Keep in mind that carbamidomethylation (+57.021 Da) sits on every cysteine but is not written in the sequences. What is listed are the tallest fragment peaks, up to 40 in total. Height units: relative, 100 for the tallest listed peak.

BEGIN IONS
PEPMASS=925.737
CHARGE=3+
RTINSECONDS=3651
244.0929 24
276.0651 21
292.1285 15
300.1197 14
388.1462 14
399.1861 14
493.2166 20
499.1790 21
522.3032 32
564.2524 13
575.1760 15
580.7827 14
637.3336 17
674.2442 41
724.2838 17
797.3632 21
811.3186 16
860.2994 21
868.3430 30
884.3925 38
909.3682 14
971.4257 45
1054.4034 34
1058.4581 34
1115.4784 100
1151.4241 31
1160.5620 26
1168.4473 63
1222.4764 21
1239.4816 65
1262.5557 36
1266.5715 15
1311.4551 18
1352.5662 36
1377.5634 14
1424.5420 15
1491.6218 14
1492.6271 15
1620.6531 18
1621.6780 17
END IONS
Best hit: QDSGQYTFKVENDFGSSSCDAYLR at M+1
Confidence in the match: 80%
Next best: something unlisted (prob. 20%)
Observed mass: 2774.189 Da (M+1 peak)
Ions assigned: 1115.4784 (y10), 971.4257 (y8), 884.3925 (y7), 1262.5557 (y11), 1058.4581 (y9), 522.3032 (y4), 244.0929 (b2), 797.3632 (y6), 276.0651 (internal CD), 499.1790 (b5-NH3), 1620.6531 (y14), 637.3336 (y5), 1266.5715 (b11-NH3), 292.1285 (internal QY), 1492.6271 (y13 M+1), 1491.6218 (y13), 399.1861 (y6++), 388.1462 (b4), 1377.5634 (y12), 909.3682 (b8-H2O)

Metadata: The material is from Mus musculus. Peptides were generated by digestion with trypsin. The mass spectrometer used was Q Exactive HF, with HCD as the fragmentation method.